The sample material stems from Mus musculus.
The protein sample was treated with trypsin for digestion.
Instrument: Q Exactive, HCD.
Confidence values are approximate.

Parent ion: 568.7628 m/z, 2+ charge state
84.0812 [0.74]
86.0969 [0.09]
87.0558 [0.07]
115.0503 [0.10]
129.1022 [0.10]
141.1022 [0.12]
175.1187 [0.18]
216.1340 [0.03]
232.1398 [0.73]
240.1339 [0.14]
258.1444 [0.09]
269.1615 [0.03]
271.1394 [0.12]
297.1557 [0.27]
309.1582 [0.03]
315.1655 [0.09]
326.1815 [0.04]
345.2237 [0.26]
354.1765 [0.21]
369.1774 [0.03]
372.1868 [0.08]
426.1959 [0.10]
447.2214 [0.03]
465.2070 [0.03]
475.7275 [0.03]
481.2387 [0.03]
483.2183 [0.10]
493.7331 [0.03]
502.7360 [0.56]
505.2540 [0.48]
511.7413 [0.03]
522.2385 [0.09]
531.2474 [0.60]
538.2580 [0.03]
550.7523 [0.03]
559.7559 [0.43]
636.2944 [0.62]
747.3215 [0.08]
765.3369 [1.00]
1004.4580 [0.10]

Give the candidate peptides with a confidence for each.
EK[GG]EMC[Carbamidomethyl]IGR (0.99)

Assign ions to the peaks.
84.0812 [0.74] unknown
86.0969 [0.09] immonium L/I
87.0558 [0.07] unknown
115.0503 [0.10] unknown
129.1022 [0.10] unknown
141.1022 [0.12] unknown
175.1187 [0.18] y1
216.1340 [0.03] unknown
232.1398 [0.73] y2
240.1339 [0.14] unknown
258.1444 [0.09] unknown
269.1615 [0.03] unknown
271.1394 [0.12] unknown
297.1557 [0.27] unknown
309.1582 [0.03] unknown
315.1655 [0.09] unknown
326.1815 [0.04] unknown
345.2237 [0.26] y3
354.1765 [0.21] b2-H2O
369.1774 [0.03] unknown
372.1868 [0.08] b2
426.1959 [0.10] unknown
447.2214 [0.03] unknown
465.2070 [0.03] unknown
475.7275 [0.03] unknown
481.2387 [0.03] unknown
483.2183 [0.10] b3-H2O
493.7331 [0.03] unknown
502.7360 [0.56] unknown
505.2540 [0.48] y4
511.7413 [0.03] unknown
522.2385 [0.09] unknown
531.2474 [0.60] unknown
538.2580 [0.03] unknown
550.7523 [0.03] unknown
559.7559 [0.43] precursor-H2O^2
636.2944 [0.62] y5
747.3215 [0.08] y6-H2O
765.3369 [1.00] y6
1004.4580 [0.10] unknown

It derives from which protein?
Cytohesin-4 (Cyth4, Q80YW0), residues 62 to 69.